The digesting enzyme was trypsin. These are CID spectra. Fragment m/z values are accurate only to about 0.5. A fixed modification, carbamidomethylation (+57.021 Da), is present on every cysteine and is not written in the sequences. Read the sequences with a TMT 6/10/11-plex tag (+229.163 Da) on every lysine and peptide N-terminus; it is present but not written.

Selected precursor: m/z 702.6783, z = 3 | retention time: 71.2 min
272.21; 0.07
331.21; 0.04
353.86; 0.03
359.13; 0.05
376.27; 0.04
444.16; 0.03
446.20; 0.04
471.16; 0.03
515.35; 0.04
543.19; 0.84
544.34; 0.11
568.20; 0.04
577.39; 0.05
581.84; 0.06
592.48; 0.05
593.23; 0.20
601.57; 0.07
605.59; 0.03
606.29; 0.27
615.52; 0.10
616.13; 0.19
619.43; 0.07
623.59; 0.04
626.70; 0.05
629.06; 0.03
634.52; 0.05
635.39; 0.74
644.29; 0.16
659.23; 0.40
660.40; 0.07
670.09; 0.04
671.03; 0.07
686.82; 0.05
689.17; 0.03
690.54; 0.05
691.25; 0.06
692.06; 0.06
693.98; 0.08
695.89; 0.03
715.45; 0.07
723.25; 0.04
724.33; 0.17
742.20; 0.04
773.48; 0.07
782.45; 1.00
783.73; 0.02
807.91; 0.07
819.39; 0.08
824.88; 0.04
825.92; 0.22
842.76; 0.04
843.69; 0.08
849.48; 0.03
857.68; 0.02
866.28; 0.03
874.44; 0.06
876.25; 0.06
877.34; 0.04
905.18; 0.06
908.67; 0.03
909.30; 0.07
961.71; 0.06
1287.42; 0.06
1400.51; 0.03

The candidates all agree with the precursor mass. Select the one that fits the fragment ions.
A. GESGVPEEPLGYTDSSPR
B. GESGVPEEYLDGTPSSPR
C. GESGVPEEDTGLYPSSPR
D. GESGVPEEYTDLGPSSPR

Candidate C. Ion matches (b and y): 8 for A, 8 for B, 12 for C and 7 for D.

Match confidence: secure, 99%
Annotated peaks: 359.13 (y3) | 446.20 (y4) | 543.19 (y5) | 819.39 (y7) | 724.33 (y13++) | 659.23 (b5) | 616.13 (b10++) | 1287.42 (b11) | 644.29 (b11++) | 1400.51 (b12) | 782.45 (b13++) | 874.44 (b15++) | 635.39 (b11-H2O++) | 544.34 (y5 isotope) | 660.40 (b5 isotope)